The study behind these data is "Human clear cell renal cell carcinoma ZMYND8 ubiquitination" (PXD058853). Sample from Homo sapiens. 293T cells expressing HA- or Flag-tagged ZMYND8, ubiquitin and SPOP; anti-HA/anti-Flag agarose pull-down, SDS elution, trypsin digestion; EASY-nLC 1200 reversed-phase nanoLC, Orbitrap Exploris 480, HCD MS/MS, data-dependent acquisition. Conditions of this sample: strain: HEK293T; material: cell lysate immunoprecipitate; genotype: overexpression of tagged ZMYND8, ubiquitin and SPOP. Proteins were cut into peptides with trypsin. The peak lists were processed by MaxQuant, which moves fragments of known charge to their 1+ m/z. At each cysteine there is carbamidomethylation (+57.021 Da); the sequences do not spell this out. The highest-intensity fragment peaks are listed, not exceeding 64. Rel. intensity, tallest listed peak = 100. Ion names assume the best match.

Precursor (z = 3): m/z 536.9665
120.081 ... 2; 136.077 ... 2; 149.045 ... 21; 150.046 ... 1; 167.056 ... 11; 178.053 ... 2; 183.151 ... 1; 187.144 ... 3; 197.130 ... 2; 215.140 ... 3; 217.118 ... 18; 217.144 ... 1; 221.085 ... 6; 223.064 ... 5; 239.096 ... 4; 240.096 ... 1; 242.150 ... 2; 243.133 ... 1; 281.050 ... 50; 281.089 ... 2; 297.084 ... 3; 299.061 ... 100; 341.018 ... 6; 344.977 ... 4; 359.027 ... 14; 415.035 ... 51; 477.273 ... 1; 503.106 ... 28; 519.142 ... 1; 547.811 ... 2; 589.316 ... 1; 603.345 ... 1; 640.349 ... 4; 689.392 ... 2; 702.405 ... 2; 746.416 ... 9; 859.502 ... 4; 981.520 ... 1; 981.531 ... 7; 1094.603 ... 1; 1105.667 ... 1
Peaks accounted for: 217.12 is y2; 547.81 is b10++; 640.35 is b12++; 981.53 is b9; 1094.60 is b10
Candidate sequences: {"GIHHPTPIQIQGIPT": 0.70}